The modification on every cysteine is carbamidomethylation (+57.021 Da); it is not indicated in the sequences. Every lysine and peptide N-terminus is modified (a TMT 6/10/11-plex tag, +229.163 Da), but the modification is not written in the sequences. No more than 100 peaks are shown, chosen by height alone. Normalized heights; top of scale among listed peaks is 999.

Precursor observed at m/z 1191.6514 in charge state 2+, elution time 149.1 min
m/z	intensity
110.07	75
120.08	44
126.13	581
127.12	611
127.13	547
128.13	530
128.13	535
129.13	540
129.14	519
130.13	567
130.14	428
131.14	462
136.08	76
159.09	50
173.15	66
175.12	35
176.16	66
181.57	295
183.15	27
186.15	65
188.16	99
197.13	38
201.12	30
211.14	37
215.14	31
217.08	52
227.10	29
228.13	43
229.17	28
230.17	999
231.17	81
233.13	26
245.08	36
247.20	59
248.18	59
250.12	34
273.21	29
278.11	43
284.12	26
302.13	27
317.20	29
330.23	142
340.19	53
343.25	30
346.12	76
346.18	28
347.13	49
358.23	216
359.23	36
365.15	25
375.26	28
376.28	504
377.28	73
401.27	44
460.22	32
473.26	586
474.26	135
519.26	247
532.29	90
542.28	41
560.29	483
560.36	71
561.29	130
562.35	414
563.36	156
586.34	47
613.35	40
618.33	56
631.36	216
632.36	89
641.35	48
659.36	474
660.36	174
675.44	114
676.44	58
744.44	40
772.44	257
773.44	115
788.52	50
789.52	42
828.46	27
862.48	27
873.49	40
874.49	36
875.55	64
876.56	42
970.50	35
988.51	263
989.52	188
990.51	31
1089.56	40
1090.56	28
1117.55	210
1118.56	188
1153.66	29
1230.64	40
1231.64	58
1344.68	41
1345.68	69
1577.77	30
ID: QDSVITDEINYSLIWK
Probability correct: 99%
Modifications: only the fixed ones | Elemental formula: C103[13C]8H174N22[15N]2O33 | Theoretical neutral mass: 2381.2884 Da | Mass error: -0.1 ppm | Protein: Glutamate--cysteine ligase catalytic subunit (Gclc, P97494) | Taxon: Mus musculus | Residues whose order the peaks leave open: none
Fragment matches:
126.13  reporter ion
127.12  reporter ion
127.13  reporter ion
128.13  reporter ion
128.13  reporter ion
129.13  reporter ion
129.14  reporter ion
130.13  reporter ion
130.14  reporter ion
131.14  reporter ion
136.08  imm. Y
159.09  imm. W
197.13  internal IT-H2O
201.12  internal SL
215.14  internal IT
217.08  internal TD
228.13  internal IN
230.17  cleaved tag
231.17  cleaved tag isotope
245.08  internal DE
250.12  internal NY-CO
278.11  internal NY
284.12  internal DSV-H2O
302.13  internal DSV
330.23  a(1)
346.12  internal TDE
347.13  internal NYS-H2O
358.23  b(1)
359.23  b(1) isotope
365.15  internal NYS
376.28  y(1)
377.28  y(1) isotope
473.26  b(2)
474.26  b(2) isotope
532.29  a(3)
542.28  b(3)-H2O
560.29  b(3)
561.29  b(3) isotope
562.35  y(2)
563.36  y(2) isotope
631.36  a(4)
632.36  a(4) isotope
641.35  b(4)-H2O
659.36  b(4)
660.36  b(4) isotope
675.44  y(3)
676.44  y(3) isotope
744.44  a(5)
772.44  b(5)
773.44  b(5) isotope
788.52  y(4)
789.52  y(4) isotope
862.48  y(12)++
873.49  b(6)
874.49  b(6) isotope
875.55  y(5)
876.56  y(5) isotope
970.50  b(7)-H2O
988.51  b(7)
989.52  b(7) isotope
990.51  b(7) 2nd isotope
1089.56  a(8)
1090.56  a(8) isotope
1117.55  b(8)
1118.56  b(8) isotope
1230.64  b(9)
1231.64  b(9) isotope
1344.68  b(10)

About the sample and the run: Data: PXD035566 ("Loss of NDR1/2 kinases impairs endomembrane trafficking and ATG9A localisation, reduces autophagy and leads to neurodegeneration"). Sample from Mus musculus. Recorded for this sample: strain: C57BL/6J background; material: hippocampus; time: postnatal day 20; extract: total proteome (phospho-enrichment flow-through), high-pH reversed-phase fraction; tmt mix: 5 control and 5 Ndr1/2 double knockout hippocampi; fraction: high-pH fraction 4. Proteins were subjected to digestion with trypsin. Peptides were fragmented with HCD and the spectra were recorded on Orbitrap Eclipse.